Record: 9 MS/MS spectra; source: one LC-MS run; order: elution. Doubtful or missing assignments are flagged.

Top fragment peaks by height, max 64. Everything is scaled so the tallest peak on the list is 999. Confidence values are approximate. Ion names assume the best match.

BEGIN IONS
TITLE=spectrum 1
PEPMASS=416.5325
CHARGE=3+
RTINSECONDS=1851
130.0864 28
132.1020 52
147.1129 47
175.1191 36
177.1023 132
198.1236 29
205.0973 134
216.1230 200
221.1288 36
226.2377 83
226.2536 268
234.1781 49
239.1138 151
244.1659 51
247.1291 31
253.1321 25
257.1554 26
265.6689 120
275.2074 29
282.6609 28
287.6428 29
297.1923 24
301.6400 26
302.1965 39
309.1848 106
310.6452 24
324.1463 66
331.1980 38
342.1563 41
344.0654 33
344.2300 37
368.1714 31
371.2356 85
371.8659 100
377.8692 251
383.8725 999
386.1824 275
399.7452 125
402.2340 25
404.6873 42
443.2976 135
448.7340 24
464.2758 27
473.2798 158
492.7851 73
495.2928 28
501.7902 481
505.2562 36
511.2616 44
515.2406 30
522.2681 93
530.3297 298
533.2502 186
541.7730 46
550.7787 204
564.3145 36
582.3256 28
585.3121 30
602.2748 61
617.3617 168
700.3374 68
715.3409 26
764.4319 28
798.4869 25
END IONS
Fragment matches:
- y1, 147.1129
- y2, 275.2074
- y6, 715.3409
- b2, 239.1138
- b3, 386.1824
- b4, 533.2502
- b5 2+, 310.6452
- y1-NH3, 130.0864
- y3-H3PO4, 344.2300
- y4-H3PO4, 443.2976
- y5-H3PO4, 530.3297
- y5-H3PO4 2+, 265.6689
- y6-H3PO4, 617.3617
- y6-H3PO4 2+, 309.1848
- y7-H3PO4, 764.4319
- b3-H2O, 368.1714
- b4-H2O, 515.2406
- b5-H2O, 602.2748
- b5-H2O 2+, 301.6400
- a4, 505.2562
- parent-H3PO4 3+, 383.8725
ID: HTFFSSVS[Phospho]KK (fairly high, 85%); alternatively HTFFSS[Phospho]VSKK (very low, 15%)
Localization is not certain.
Theoretical neutral mass: 1246.5747 Da
Cleavages seen: 6 of 9
Neutral mass: 1246.576 Da

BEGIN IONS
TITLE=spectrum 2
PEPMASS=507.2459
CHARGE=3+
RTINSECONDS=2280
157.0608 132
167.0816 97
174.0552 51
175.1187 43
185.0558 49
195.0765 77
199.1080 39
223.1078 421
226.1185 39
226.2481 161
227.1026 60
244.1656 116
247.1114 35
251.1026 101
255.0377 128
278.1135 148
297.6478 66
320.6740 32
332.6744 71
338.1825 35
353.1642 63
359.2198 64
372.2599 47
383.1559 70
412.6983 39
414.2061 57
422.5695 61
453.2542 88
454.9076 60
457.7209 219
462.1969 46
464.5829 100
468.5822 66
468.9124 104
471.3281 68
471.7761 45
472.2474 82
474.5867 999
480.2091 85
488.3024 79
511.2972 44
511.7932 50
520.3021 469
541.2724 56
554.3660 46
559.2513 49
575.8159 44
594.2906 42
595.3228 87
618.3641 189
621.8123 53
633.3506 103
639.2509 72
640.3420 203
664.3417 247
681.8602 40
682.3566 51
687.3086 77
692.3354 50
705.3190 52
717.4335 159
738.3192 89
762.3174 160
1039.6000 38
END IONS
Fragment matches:
- y2, 244.1656
- y3, 372.2599
- y4, 471.3281
- y5, 618.3641
- y6, 717.4335
- y6 2+, 359.2198
- y8 2+, 471.7761
- y9, 1039.6000
- y9 2+, 520.3021
- y11 2+, 633.3506
- y11 3+, 422.5695
- b2, 255.0377
- b12 2+, 687.3086
- y5-CH4SO, 554.3660
- y9-CH4SO 2+, 488.3024
- y9-NH3 2+, 511.7932
- y10-H2O 2+, 575.8159
- b2-H3PO4, 157.0608
- b4-H3PO4, 383.1559
- b5-H3PO4, 480.2091
- b7-H3PO4, 705.3190
- parent-H3PO4 3+, 474.5867
- internal-PE-CO, 199.1080
- internal-PQ, 226.1185
- internal-PE, 227.1026
- internal-VM[Oxidation], 247.1114
ID: SS[Phospho]PEPPQVM[Oxidation]VKPK (medium, 65%); alternatively S[Phospho]SPEPPQVM[Oxidation]VKPK (very low, 35%)
Localization is not certain.
Neutral mass: 1518.716 Da

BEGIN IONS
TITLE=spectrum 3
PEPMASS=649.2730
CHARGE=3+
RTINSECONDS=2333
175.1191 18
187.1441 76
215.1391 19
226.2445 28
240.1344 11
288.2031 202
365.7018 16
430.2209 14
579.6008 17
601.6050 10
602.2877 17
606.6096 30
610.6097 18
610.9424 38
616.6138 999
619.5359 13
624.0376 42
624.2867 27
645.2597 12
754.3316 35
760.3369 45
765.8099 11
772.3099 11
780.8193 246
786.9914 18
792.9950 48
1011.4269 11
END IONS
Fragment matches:
- y1, 175.1191
- y2, 288.2031
- y6 2+, 365.7018
- y7 2+, 430.2209
- y10 2+, 602.2877
- y14 3+, 579.6008
- b5-H3PO4, 645.2597
- b13-H3PO4 2+, 780.8193
- parent-H3PO4 3+, 616.6138
ID: [Acetyl]-S[Phospho]FRDDNTEEGRNDLR (fairly high, 90%)
Theoretical neutral mass: 1944.7963 Da
Cleavages seen: 6 of 14
Source protein: Sugar transporter ERD6-like 4 (At1g19450, Q93YP9)
Position in protein: 2-16
Neutral mass: 1944.797 Da

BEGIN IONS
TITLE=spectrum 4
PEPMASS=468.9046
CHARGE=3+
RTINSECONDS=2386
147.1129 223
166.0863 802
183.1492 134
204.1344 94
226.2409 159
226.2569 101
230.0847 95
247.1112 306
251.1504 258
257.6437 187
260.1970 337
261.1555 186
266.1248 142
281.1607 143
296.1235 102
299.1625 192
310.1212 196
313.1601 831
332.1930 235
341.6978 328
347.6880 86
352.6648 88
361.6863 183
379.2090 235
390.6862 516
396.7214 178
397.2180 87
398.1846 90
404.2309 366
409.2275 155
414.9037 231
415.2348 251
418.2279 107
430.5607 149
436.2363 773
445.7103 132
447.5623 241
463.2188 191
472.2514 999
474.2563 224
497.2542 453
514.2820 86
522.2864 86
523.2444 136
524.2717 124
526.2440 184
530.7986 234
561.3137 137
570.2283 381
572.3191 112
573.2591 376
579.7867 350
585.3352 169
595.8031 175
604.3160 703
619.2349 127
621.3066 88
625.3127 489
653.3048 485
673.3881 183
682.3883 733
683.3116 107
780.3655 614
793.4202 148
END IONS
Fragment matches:
- y1, 147.1129
- y2, 260.1970
- y7, 673.3881
- y10 3+, 332.1930
- b5, 619.2349
- b5 2+, 310.1212
- b11 2+, 573.2591
- b3-H3PO4, 313.1601
- b11-H3PO4 2+, 524.2717
ID: S[Phospho]RSAHIAGGIDIK (medium, 70%); alternatively SRS[Phospho]AHIAGGIDIK (very low, 20%)
Localization is not certain.
Neutral mass: 1403.692 Da

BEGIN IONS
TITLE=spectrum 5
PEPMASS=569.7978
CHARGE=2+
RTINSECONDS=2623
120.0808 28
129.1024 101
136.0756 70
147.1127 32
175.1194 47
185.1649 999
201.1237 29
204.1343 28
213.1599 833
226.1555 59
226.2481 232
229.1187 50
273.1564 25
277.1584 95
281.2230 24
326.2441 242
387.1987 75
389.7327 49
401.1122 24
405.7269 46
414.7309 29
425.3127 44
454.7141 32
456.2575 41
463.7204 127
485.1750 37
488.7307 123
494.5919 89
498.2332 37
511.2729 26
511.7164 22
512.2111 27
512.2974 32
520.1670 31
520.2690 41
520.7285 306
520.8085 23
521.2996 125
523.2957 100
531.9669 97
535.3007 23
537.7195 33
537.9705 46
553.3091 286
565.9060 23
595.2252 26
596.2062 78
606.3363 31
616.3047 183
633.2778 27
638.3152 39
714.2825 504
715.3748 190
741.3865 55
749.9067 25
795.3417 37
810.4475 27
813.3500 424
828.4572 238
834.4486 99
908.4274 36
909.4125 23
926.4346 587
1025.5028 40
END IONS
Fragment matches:
- y1, 147.1127
- y2, 204.1343
- y4, 485.1750
- y6, 714.2825
- y7, 813.3500
- y8, 926.4346
- y8 2+, 463.7204
- y9, 1025.5028
- b2, 213.1599
- b3, 326.2441
- b4, 425.3127
- y1-H2O, 129.1024
- y3-H3PO4, 273.1564
- y4-H3PO4, 387.1987
- y5-H2O, 595.2252
- y5-NH3, 596.2062
- y6-H3PO4, 616.3047
- y7-H3PO4, 715.3748
- y7-H2O, 795.3417
- y8-H3PO4, 828.4572
- y8-H2O, 908.4274
- y8-NH3, 909.4125
- y8-H3PO4 2+, 414.7309
- y8-H2O 2+, 454.7141
- a2, 185.1649
- parent-H3PO4 2+, 520.8085
- internal-VT, 201.1237
ID: LVIVTQNS[Phospho]GK (high, 99%)
Theoretical neutral mass: 1137.5795 Da
Cleavages seen: 7 of 9
Neutral mass: 1137.581 Da

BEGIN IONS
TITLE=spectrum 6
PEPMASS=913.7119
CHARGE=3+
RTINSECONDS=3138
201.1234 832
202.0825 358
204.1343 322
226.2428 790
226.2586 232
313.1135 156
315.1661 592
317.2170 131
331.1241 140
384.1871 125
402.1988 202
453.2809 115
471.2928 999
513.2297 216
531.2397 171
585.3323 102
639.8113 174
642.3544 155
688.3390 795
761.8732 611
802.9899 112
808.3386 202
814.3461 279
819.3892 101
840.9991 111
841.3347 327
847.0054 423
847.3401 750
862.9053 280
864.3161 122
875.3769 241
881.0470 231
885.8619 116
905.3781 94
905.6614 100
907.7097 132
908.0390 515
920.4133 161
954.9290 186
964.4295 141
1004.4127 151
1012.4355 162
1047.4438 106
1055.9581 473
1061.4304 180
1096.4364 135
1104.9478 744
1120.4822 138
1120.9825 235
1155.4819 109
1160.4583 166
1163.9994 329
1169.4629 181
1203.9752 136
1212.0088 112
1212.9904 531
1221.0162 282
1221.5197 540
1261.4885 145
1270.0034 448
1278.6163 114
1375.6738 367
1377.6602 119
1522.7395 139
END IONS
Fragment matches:
- y2, 204.1343
- y3, 317.2170
- y5, 471.2928
- y6, 585.3323
- y7, 642.3544
- y12, 1278.6163
- y12 2+, 639.8113
- y13, 1375.6738
- y13 2+, 688.3390
- y14, 1522.7395
- y14 2+, 761.8732
- y15 2+, 819.3892
- y16 2+, 862.9053
- y17 2+, 920.4133
- y19 2+, 1061.4304
- y20 2+, 1104.9478
- y21 2+, 1169.4629
- y22 2+, 1212.9904
- y23 2+, 1270.0034
- y23 3+, 847.0054
- b2, 201.1234
- b3, 315.1661
- b4, 402.1988
- b5, 531.2397
- b15 2+, 864.3161
- y18-H3PO4 2+, 954.9290
- y19-H3PO4 2+, 1012.4355
- y20-H3PO4 2+, 1055.9581
- y20-NH3 2+, 1096.4364
- y21-H3PO4 2+, 1120.4822
- y21-H2O 2+, 1160.4583
- y22-H3PO4 2+, 1163.9994
- y22-H2O 2+, 1203.9752
- y23-H3PO4 2+, 1221.0162
- y23-NH3 2+, 1261.4885
- b4-H2O, 384.1871
- b5-H2O, 513.2297
- parent-H3PO4 3+, 881.0470
- parent-H2O 3+, 907.7097
- parent-NH3 3+, 908.0390
- internal-NS, 202.0825
- internal-NSE-H2O, 313.1135
- internal-NSE, 331.1241
- y23 3+ isotope, 847.3401
- y21-H3PO4 2+ isotope, 1120.9825
- y23-H3PO4 2+ isotope, 1221.5197
ID: SINSESDS[Phospho]DSDFPHENQQGNPGLGK (high, 99%)
Theoretical neutral mass: 2738.1093 Da
Cleavages seen: 17 of 24
Neutral mass: 2738.114 Da

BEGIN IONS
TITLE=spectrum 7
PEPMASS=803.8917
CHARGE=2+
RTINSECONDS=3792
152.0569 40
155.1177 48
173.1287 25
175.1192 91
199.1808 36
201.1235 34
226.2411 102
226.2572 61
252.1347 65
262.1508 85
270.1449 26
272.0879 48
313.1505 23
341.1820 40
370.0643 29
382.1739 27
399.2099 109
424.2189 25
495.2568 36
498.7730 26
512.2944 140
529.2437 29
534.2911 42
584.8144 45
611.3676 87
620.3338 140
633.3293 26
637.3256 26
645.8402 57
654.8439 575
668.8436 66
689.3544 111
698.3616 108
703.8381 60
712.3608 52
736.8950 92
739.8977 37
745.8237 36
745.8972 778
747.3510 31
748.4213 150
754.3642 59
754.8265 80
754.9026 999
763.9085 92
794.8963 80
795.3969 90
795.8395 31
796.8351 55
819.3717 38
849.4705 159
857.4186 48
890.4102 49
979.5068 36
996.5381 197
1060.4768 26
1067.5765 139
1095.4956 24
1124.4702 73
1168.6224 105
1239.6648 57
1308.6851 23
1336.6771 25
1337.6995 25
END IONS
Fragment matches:
- y1, 175.1192
- y2, 262.1508
- y3, 399.2099
- y4, 512.2944
- y5, 611.3676
- y6, 748.4213
- y7, 849.4705
- y8, 996.5381
- y8 2+, 498.7730
- y9, 1067.5765
- y9 2+, 534.2911
- y10, 1168.6224
- y10 2+, 584.8144
- y11, 1239.6648
- y11 2+, 620.3338
- y12 2+, 703.8381
- y13 2+, 747.3510
- b2, 201.1235
- b10, 1095.4956
- y8-NH3, 979.5068
- y12-H3PO4, 1308.6851
- y12-H3PO4 2+, 654.8439
- y13-H3PO4 2+, 698.3616
- b3-H3PO4, 270.1449
- b4-H3PO4, 341.1820
- a2, 173.1287
- parent-H3PO4 2+, 754.9026
ID: ISS[Phospho]ATAFTHVLHSR (high, 99%)
Theoretical neutral mass: 1605.7665 Da
Cleavages seen: 13 of 13
Neutral mass: 1605.769 Da

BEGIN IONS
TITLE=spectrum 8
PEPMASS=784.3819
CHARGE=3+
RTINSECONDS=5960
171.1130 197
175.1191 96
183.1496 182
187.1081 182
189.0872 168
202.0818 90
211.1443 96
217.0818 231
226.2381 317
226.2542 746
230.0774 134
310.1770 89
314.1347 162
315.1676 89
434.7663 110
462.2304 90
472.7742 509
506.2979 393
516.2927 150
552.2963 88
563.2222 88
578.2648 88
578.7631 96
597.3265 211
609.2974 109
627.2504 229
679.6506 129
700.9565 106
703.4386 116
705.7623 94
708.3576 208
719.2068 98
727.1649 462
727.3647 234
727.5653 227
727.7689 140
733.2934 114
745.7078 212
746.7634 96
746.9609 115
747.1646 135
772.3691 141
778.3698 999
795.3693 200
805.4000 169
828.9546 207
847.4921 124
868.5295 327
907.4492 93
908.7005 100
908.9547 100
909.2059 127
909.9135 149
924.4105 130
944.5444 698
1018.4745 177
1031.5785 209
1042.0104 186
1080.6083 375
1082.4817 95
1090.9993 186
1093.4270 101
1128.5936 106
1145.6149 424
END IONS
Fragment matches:
- y7, 703.4386
- y9, 847.4921
- y10, 944.5444
- y10 2+, 472.7742
- y11, 1031.5785
- y11 2+, 516.2927
- y12, 1145.6149
- b2, 187.1081
- b10, 1093.4270
- y12-NH3, 1128.5936
- internal-LNS, 315.1676
ID: SVSSS[Phospho]PAPNWLNSPGSSSGLIVK (low, 60%); alternatively SVSS[Phospho]SPAPNWLNSPGSSSGLIVK (very low, 15%); alternatively SVS[Phospho]SSPAPNWLNSPGSSSGLIVK (very low, 10%)
Localization is not certain.
Neutral mass: 2350.124 Da

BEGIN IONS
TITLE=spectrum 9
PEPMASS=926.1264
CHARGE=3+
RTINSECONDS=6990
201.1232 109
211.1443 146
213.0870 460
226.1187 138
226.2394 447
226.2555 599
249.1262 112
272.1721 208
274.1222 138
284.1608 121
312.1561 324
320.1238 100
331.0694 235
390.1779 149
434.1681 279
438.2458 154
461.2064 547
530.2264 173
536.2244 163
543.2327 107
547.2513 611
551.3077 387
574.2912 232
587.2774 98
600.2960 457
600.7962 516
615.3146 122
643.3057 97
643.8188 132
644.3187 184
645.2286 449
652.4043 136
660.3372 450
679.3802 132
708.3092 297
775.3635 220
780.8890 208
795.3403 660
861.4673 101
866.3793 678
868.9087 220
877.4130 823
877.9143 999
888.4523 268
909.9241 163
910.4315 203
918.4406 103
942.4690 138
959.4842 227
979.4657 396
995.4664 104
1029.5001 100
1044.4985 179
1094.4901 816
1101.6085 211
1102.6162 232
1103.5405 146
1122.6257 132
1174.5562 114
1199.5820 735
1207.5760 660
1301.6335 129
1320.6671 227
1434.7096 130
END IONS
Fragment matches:
- y2, 272.1721
- y4, 536.2244
- y11, 1199.5820
- y11 2+, 600.2960
- b2, 274.1222
- y4-H3PO4, 438.2458
- y11-H3PO4, 1101.6085
- y11-H3PO4 2+, 551.3077
- y11 2+ isotope, 600.7962
- y11-H3PO4 isotope, 1102.6162
ID: LC[Carbamidomethyl]SSALESLETIATTPPDVAALPS[Phospho]PR (low, 60%)
Neutral mass: 2775.357 Da

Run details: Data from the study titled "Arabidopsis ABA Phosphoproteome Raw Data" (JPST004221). The sample originates from Arabidopsis thaliana. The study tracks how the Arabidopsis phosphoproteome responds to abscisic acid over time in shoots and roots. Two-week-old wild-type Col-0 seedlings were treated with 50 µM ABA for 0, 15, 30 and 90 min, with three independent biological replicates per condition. Experimental condition: strain: Col-0; genotype: wild type; material: shoot; treatment: abscisic acid (ABA); dose: 50 µM; time: 90 min; extract: phosphopeptide enrichment (HAMMOC). Digestion of the proteins employed trypsin. These are HCD spectra acquired on Q Exactive.